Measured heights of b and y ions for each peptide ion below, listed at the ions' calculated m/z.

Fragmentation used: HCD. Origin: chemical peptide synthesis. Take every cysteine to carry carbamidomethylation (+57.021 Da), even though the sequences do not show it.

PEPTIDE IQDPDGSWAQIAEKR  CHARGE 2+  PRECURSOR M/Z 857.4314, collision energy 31
```text
* 175.119,10 [y1]
* 242.150,23 [b2]
* 303.214,17 [y2]
* 357.177,25 [b3]
* 432.257,7 [y3]
* 501.280,2 [y8++]
* 503.294,18 [y4]
* 569.257,2 [b5]
* 573.307,14 [y10++]
* 616.378,12 [y5]
* 626.278,2 [b6]
* 630.820,5 [y11++]
* 679.347,100 [y12++]
* 713.310,3 [b7]
* 736.860,23 [y13++]
* 744.436,16 [y6]
* 800.889,6 [y14++]
* 815.473,24 [y7]
* 899.389,1 [b8]
* 970.427,2 [b9]
* 1001.553,17 [y8]
* 1088.585,7 [y9]
* 1098.485,1 [b10]
* 1145.606,20 [y10]
* 1260.633,8 [y11]
* 1357.686,44 [y12]
* 1472.713,20 [y13]
```

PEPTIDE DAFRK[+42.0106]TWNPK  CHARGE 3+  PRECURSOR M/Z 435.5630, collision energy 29
```text
* 147.113,11 [y1]
* 187.071,13 [b2]
* 244.166,49 [y2]
* 323.171,2 [y5++]
* 358.208,10 [y3]
* 486.275,15 [y7++]
* 490.241,2 [b4]
* 544.288,13 [y4]
* 559.809,100 [y8++]
* 595.327,14 [y9++]
* 645.336,6 [y5]
* 660.346,2 [b5]
* 761.394,6 [b6]
* 815.441,2 [y6]
* 947.473,2 [b7]
```

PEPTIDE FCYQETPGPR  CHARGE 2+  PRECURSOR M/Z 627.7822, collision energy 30
```text
* 175.119,1 [y1]
* 272.172,1 [y2]
* 308.106,49 [b2]
* 329.193,3 [y3]
* 426.246,37 [y4]
* 471.170,5 [b3]
* 474.233,2 [y8++]
* 527.294,27 [y5]
* 554.248,7 [y9++]
* 599.228,2 [b4]
* 656.336,36 [y6]
* 728.271,2 [b5]
* 784.395,47 [y7]
* 947.458,100 [y8]
* 1107.489,8 [y9]
```

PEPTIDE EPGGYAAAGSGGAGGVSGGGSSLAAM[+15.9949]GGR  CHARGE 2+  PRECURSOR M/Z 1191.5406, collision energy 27
```text
* 175.119,8 [y1]
* 232.140,10 [y2]
* 289.162,50 [y3]
* 436.197,44 [y4]
* 504.209,12 [b5]
* 507.234,60 [y5]
* 575.246,27 [b6]
* 578.271,67 [y6]
* 646.283,42 [b7]
* 691.356,21 [y7]
* 717.320,38 [b8]
* 774.342,12 [b9]
* 778.388,19 [y8]
* 804.873,4 [y20++]
* 833.384,12 [y21++]
* 861.374,10 [b10]
* 865.420,15 [y9]
* 868.903,15 [y22++]
* 904.421,15 [y23++]
* 918.395,8 [b11]
* 922.441,21 [y10]
* 939.940,15 [y24++]
* 975.417,6 [b12]
* 979.463,23 [y11]
* 1021.471,8 [y25++]
* 1036.484,54 [y12]
* 1046.454,17 [b13]
* 1049.982,6 [y26++]
* 1078.493,12 [y27++]
* 1103.475,6 [b14]
* 1123.516,100 [y13]
* 1127.019,10 [y28++]
* 1222.584,12 [y14]
* 1259.565,15 [b16]
* 1279.606,25 [y15]
* 1336.627,65 [y16]
* 1346.597,4 [b17]
* 1403.619,2 [b18]
* 1407.665,19 [y17]
* 1464.686,25 [y18]
* 1521.707,40 [y19]
* 1608.740,25 [y20]
* 1665.761,75 [y21]
* 1736.798,52 [y22]
* 1807.835,29 [y23]
* 1875.847,4 [b24]
* 1878.872,15 [y24]
```

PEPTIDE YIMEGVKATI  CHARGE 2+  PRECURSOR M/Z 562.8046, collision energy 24
```text
* 132.102,8 [y1]
* 233.150,6 [y2]
* 277.155,55 [b2]
* 408.195,6 [b3]
* 424.731,17 [y8++]
* 432.282,10 [y4]
* 481.273,3 [y9++]
* 497.257,4 [b9++]
* 531.350,3 [y5]
* 537.238,6 [b4]
* 588.372,23 [y6]
* 594.259,2 [b5]
* 693.328,4 [b6]
* 717.414,23 [y7]
* 821.423,1 [b7]
* 848.455,100 [y8]
* 892.460,7 [b8]
* 961.539,4 [y9]
* 993.507,10 [b9]
```

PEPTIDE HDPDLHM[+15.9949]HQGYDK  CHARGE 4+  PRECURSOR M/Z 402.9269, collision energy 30
```text
* 147.113,19 [y1]
* 253.093,100 [b2]
* 262.140,18 [y2]
* 344.484,3 [y8+++]
* 350.146,3 [b3]
* 358.162,7 [b6++]
* 374.175,9 [y6++]
* 376.494,2 [b9+++]
* 382.178,5 [y9+++]
* 395.502,2 [b10+++]
* 425.203,7 [y3]
* 431.679,3 [b7++]
* 447.692,3 [y7++]
* 465.173,44 [b4]
* 482.225,23 [y4]
* 500.209,6 [b8++]
* 516.222,6 [y8++]
* 578.257,12 [b5]
* 610.283,7 [y5]
* 715.316,3 [b6]
* 747.342,6 [y6]
* 862.351,3 [b7]
```

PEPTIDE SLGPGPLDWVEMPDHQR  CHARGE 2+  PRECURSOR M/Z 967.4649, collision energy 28
```text
* 175.119,13 [y1]
* 201.123,8 [b2]
* 303.178,10 [y2]
* 412.219,5 [b5]
* 440.236,41 [y3]
* 555.263,3 [y4]
* 622.356,5 [b7]
* 652.316,74 [y5]
* 737.383,10 [b8]
* 761.859,21 [y12++]
* 783.357,36 [y6]
* 790.370,8 [y13++]
* 838.896,72 [y14++]
* 867.407,100 [y15++]
* 912.399,46 [y7]
* 923.462,5 [b9]
* 923.949,5 [y16++]
* 1011.468,33 [y8]
* 1022.531,5 [b10]
* 1197.547,38 [y9]
* 1282.614,5 [b12]
* 1312.574,18 [y10]
* 1522.711,5 [y12]
* 1579.732,5 [y13]
```